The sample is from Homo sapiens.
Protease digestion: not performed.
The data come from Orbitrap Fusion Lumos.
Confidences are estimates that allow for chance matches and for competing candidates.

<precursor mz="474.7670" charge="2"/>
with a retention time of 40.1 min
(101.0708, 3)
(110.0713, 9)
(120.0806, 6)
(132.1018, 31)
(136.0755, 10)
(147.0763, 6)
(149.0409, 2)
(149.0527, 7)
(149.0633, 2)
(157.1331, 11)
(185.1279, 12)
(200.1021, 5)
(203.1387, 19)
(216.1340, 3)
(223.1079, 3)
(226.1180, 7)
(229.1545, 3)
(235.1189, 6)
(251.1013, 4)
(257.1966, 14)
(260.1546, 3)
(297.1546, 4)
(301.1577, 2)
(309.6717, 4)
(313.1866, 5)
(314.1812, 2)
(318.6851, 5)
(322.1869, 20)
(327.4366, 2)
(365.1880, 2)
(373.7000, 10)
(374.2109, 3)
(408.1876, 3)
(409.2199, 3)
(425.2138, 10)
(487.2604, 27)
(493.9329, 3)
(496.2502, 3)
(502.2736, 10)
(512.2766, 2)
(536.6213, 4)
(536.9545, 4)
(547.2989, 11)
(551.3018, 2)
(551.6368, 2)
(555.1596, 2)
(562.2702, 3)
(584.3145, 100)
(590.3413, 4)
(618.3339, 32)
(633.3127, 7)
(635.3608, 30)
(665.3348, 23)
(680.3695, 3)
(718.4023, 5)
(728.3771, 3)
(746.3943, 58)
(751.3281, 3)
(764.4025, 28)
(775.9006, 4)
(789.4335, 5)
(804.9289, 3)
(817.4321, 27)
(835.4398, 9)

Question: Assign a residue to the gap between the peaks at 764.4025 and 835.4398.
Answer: With a residue mass of 71.0371, alanine (A) matches the gap of 71.0373.

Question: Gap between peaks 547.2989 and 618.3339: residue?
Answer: The spacing of 71.0350 matches alanine (A), whose residue mass is 71.0371.

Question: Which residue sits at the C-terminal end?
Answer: Leucine or isoleucine [L/I].

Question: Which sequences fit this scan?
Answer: LAHPQAQAL
How sure: confident, 99%
Competing matches: nothing close

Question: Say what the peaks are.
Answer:
- 101.0708: Q immonium
- 110.0713: H immonium
- 132.1018: y1+
- 157.1331: a2+
- 185.1279: b2+
- 200.1021: int. QA
- 203.1387: y2+
- 226.1180: int. PQ
- 235.1189: int. HP
- 297.1546: int. PQA
- 301.1577: b6-NH3++
- 309.6717: b6++
- 313.1866: y3-H2O+
- 322.1869: b3+
- 365.1880: b7-NH3++
- 373.7000: b7++
- 409.2199: b8++
- 425.2138: int. PQAQ
- 496.2502: int. PQAQA
- 547.2989: b5+
- 590.3413: a6+
- 618.3339: b6+
- 718.4023: a7+
- 728.3771: b7-H2O+
- 746.3943: b7+
- 764.4025: y7+
- 789.4335: a8+
- 817.4321: b8+
- 835.4398: y8+

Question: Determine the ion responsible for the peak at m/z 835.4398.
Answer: For m/z 835.4398, the assignment is y8+: the last 8 residues (AHPQAQAL), charge 1+.

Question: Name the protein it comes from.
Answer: Protein FAM222B (FAM222B, Q8WU58), residues 144 to 152.